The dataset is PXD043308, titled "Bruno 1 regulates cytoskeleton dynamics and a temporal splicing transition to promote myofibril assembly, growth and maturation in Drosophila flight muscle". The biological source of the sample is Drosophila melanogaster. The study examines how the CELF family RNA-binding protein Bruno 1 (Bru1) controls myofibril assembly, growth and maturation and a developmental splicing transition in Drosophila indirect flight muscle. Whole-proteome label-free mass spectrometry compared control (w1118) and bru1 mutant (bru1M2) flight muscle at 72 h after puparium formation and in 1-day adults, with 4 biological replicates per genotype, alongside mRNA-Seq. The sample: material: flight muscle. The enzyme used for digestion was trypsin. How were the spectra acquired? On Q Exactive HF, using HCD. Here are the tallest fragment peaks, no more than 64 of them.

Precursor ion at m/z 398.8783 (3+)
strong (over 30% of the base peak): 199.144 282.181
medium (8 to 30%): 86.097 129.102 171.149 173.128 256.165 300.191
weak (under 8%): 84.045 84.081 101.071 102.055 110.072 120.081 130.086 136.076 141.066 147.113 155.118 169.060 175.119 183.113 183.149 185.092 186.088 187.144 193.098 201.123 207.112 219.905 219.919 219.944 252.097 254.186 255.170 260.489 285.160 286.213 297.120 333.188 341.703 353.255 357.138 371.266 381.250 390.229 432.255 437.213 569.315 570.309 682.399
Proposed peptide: EGQTPLHVASR (prob. 99%)
Calculated mass: 1193.6153 Da | Explained intensity: 20% | Backbone bonds with an ion: 6 of 10 | Protein's organism: Drosophila melanogaster | Stretches of unproven order: E1-T4, A9-S10
Peak assignments: 84.045 imm. E-H2O, 86.097 imm. L/I, 101.071 imm. Q, 102.055 a1, 110.072 imm. H, 169.060 b2-H2O, 175.119 y1, 285.160 y5^2, 297.120 b3-H2O, 333.188 y3, 341.703 y6^2, 390.229 y7^2, 432.255 y4, 569.315 y5, 682.399 y6